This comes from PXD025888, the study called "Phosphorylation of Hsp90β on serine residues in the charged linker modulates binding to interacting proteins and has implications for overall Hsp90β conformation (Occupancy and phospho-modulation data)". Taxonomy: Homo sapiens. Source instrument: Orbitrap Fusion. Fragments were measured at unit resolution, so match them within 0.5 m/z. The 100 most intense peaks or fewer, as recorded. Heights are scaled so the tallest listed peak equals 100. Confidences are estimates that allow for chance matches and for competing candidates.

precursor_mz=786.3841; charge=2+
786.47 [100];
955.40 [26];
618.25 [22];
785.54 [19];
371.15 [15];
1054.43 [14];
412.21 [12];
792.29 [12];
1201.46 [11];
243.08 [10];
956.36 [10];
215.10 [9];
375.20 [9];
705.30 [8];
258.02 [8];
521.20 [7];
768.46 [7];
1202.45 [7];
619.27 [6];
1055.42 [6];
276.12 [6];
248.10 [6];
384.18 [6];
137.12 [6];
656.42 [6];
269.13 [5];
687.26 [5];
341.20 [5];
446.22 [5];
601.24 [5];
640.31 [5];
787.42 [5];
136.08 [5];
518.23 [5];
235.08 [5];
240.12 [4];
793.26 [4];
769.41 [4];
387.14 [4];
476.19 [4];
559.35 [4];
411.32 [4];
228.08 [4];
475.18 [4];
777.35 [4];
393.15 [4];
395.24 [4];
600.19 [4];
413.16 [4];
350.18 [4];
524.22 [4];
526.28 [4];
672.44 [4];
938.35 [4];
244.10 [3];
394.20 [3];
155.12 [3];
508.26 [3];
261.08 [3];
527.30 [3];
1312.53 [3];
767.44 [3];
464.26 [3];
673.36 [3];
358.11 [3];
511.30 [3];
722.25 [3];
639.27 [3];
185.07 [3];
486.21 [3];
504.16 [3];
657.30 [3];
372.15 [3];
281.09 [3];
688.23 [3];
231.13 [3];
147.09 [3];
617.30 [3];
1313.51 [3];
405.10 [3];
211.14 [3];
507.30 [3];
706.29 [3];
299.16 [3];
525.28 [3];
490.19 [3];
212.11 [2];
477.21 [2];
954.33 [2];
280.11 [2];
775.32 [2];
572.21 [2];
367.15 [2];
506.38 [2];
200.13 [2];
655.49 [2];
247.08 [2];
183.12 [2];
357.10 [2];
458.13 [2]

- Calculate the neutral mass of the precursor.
  A neutral mass of 1570.754 Da follows from (m/z − 1.00728) × 2.

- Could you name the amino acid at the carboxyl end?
  Lysine, i.e. K.

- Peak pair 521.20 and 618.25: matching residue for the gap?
  For a gap of 97.05, the match is proline (P), with residue mass 97.05.

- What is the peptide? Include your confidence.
  IEQFVYSSPHDNK[Label:13C(6)15N(2)], probability 0.99

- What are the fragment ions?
  y8 at 955.40, y5 at 618.25, b3 at 371.15, y9 at 1054.43, y7 at 792.29, y10 at 1201.46, b2 at 243.08, y8 M+1 at 956.36, a2 at 215.10, y6 at 705.30, y4 at 521.20, y10 M+1 at 1202.45, y5 M+1 at 619.27, y9 M+1 at 1055.42, y3 at 384.18, y2 at 269.13, y6-H2O at 687.26, imm. Y at 136.08, b4 at 518.23, y7 M+1 at 793.26, precursor-H2O²⁺ at 777.35, y8-NH3 at 938.35, y1 at 155.12, y11-NH3 at 1312.53, y4-NH3 at 504.16, b3 M+1 at 372.15, b5 at 617.30, y11-NH3 M+1 at 1313.51, y6 M+1 at 706.29, a4 at 490.19, b8 at 954.33, y7-NH3 at 775.32, y3-NH3 at 367.15

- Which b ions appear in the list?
  b2, b3, b4, b5 and b8.

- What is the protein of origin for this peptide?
  Serine--tRNA ligase, cytoplasmic (SARS1, P49591), residues 324 to 336.